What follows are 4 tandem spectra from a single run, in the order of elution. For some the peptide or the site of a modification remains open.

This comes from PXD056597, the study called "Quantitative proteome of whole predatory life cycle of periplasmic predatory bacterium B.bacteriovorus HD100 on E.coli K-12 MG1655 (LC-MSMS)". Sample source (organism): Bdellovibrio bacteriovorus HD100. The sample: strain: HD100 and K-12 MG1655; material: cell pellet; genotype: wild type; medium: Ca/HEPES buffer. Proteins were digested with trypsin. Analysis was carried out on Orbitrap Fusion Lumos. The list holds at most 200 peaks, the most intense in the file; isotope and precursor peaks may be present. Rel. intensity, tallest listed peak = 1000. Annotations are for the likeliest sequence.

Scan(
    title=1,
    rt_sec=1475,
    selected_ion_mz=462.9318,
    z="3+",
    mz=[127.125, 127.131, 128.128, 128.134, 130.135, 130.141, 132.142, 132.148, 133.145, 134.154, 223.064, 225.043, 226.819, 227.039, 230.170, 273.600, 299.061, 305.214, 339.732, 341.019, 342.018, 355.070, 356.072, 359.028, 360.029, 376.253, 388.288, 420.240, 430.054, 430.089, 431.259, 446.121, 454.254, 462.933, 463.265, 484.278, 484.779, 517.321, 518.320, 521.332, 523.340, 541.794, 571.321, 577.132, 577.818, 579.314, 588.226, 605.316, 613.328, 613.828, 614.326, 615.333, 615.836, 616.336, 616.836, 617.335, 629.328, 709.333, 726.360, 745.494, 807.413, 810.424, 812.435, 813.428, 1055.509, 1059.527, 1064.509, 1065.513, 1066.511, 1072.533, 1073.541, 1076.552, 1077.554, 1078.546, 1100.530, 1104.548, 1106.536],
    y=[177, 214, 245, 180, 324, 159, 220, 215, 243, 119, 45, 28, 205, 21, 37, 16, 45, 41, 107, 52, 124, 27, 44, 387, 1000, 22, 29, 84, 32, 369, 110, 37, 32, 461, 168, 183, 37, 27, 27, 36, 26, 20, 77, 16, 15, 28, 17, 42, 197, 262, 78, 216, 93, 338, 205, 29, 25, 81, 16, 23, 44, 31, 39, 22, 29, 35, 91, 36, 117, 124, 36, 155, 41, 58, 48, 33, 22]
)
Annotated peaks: 127.125 reporter ion, 127.131 reporter ion, 128.128 reporter ion, 128.134 reporter ion, 130.135 reporter ion, 130.141 reporter ion, 132.142 reporter ion, 132.148 reporter ion, 133.145 reporter ion, 134.154 reporter ion, 305.214 cleaved tag, 339.732 y(3)^2+, 420.240 b(1), 462.933 prec^3+, 463.265 prec^3+ isotope, 484.278 y(6)^2+, 484.779 y(6)^2+ isotope, 571.321 b(5)^2+, 709.333 b(4)
Interpretation: [+304.2071]-DSSDK[+304.2071]AR
Estimated probability: 75%
Other possibilities: something else (confidence 25%)

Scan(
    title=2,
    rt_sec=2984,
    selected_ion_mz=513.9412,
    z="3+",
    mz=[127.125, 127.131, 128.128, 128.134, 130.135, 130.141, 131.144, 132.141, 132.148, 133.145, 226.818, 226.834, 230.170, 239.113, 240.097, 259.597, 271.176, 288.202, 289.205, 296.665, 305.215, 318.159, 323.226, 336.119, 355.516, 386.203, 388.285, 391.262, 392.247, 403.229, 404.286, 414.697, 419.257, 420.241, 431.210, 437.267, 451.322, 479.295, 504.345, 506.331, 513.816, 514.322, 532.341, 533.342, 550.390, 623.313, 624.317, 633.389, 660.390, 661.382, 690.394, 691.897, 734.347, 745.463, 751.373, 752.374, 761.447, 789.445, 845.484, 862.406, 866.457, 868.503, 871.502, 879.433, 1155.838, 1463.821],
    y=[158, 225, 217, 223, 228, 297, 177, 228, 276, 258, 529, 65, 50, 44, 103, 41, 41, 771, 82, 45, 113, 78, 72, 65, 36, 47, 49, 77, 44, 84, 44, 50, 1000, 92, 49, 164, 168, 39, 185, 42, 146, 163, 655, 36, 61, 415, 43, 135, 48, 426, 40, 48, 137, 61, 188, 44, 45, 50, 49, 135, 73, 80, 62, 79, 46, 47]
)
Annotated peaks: 127.125 reporter ion, 127.131 reporter ion, 128.128 reporter ion, 128.134 reporter ion, 130.135 reporter ion, 130.141 reporter ion, 131.144 reporter ion, 132.141 reporter ion, 132.148 reporter ion, 133.145 reporter ion, 271.176 y(2)-NH3, 288.202 y(2), 289.205 y(2) isotope, 305.215 cleaved tag, 336.119 GYD internal, 386.203 y(3)-NH3, 391.262 a(1), 403.229 y(3), 419.257 b(1), 431.210 y(7)-H2O^2+, 504.345 a(2), 532.341 b(2), 533.342 b(2) isotope, 623.313 y(5), 624.317 y(5) isotope, 633.389 a(3), 661.382 b(3), 734.347 y(6)-NH3, 751.373 y(6), 752.374 y(6) isotope, 761.447 a(4), 789.445 b(4), 862.406 y(7)-NH3, 879.433 y(7)
Interpretation: [+304.2071]-NLEQQGYDIR
Estimated probability: 99%
Other possibilities: -
Formula: C60[13C]7H107N17[15N]2O22
Cleavages seen: 7 of 9
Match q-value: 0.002

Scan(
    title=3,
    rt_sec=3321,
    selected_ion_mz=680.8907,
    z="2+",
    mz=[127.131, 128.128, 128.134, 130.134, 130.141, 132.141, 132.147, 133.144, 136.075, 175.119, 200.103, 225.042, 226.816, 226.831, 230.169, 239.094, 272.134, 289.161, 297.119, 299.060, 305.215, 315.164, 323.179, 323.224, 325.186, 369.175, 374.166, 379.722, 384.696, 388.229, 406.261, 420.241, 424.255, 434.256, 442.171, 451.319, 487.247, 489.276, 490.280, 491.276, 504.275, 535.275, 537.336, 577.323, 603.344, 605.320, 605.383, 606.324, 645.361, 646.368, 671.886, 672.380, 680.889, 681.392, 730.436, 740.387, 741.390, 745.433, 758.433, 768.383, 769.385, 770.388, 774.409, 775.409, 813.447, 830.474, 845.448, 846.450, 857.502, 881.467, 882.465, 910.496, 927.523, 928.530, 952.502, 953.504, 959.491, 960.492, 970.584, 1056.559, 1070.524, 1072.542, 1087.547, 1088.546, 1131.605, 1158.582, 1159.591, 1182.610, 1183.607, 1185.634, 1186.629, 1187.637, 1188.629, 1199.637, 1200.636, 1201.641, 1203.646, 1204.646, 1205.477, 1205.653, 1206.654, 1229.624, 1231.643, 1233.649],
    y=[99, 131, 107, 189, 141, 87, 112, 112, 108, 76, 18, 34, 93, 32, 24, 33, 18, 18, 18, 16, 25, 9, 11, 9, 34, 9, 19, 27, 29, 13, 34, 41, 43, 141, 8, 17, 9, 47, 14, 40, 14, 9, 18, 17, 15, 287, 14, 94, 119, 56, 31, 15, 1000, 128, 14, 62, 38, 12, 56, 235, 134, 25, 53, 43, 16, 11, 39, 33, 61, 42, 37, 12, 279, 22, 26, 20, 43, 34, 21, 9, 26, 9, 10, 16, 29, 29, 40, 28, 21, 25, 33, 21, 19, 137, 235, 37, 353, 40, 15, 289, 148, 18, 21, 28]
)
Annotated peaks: 127.131 reporter ion, 128.128 reporter ion, 128.134 reporter ion, 130.134 reporter ion, 130.141 reporter ion, 132.141 reporter ion, 132.147 reporter ion, 133.144 reporter ion, 175.119 y(1), 305.215 cleaved tag, 325.186 PNL internal, 374.166 y(3)-NH3, 406.261 a(1), 424.255 PNLV internal, 434.256 b(1), 487.247 y(4)-NH3, 504.275 y(4), 537.336 PNLVI internal, 603.344 y(5), 671.886 prec-H2O^2+, 680.889 prec^2+, 681.392 prec^2+ isotope, 730.436 a(4), 758.433 b(4), 813.447 y(7)-NH3, 830.474 y(7), 857.502 b(5), 910.496 y(8)-NH3, 927.523 y(8), 928.530 y(8) isotope, 970.584 b(6)
Interpretation: [+304.2071]-EPNLVISER
Estimated probability: 99%
Other possibilities: -
Formula: C53[13C]7H102N14[15N]2O19
Cleavages seen: 6 of 8
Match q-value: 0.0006
Likely co-fragmented peptide: [+304.2071]-DANYIAQNAEGVTVNR (3+, m/z 680.35): 289.161 y(2), 388.229 y(3), 489.276 y(4), 491.276 b(2), 605.320 b(3), 645.361 y(6), 768.383 b(4), 774.409 y(7), 845.448 y(8), 881.467 b(5), 952.502 b(6), 959.491 y(9), 1087.547 y(10), 1158.582 y(11)

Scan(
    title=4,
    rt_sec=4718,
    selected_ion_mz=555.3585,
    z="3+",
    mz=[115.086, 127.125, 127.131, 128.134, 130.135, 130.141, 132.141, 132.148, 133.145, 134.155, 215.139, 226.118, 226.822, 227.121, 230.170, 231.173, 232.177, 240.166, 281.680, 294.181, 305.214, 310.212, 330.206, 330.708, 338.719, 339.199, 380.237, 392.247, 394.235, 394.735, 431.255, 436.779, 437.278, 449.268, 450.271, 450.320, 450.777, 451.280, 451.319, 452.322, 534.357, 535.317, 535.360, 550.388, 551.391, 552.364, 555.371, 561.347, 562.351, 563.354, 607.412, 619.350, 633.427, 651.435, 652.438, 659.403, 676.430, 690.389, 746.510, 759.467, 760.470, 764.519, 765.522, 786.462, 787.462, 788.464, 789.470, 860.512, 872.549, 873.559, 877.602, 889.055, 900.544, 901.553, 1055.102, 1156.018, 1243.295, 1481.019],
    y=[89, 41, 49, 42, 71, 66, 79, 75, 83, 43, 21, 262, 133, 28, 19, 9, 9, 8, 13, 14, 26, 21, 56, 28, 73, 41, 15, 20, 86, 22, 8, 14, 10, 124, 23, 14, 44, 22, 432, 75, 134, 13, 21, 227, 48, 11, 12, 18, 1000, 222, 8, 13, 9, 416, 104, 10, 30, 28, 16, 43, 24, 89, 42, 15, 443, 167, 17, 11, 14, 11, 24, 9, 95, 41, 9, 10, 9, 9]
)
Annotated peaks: 127.125 reporter ion, 127.131 reporter ion, 128.134 reporter ion, 130.135 reporter ion, 130.141 reporter ion, 132.141 reporter ion, 132.148 reporter ion, 133.145 reporter ion, 134.155 reporter ion, 215.139 IT internal, 226.118 PQ internal, 227.121 PQ internal isotope, 305.214 cleaved tag, 339.199 LPQ internal, 392.247 b(1), 431.255 b(2)-H2O, 449.268 b(2), 450.271 b(2) isotope, 451.319 y(1), 452.322 y(1) isotope, 534.357 a(3), 535.360 a(3) isotope, 550.388 y(2), 551.391 y(2) isotope, 562.351 b(3), 563.354 b(3) isotope, 633.427 y(3)-H2O, 651.435 y(3), 652.438 y(3) isotope, 659.403 b(4), 746.510 y(4)-H2O, 759.467 a(5), 760.470 a(5) isotope, 764.519 y(4), 765.522 y(4) isotope, 787.462 b(5), 788.464 b(5) isotope, 789.470 b(5) 2nd isotope, 872.549 a(6), 873.559 a(6) isotope, 877.602 y(5), 900.544 b(6), 901.553 b(6) isotope
Interpretation: [+304.2071]-SGLPQLITVK[+304.2071]
Estimated probability: 99%
Other possibilities: -
Formula: C64[13C]14H136N14[15N]4O20
Cleavages seen: 9 of 9
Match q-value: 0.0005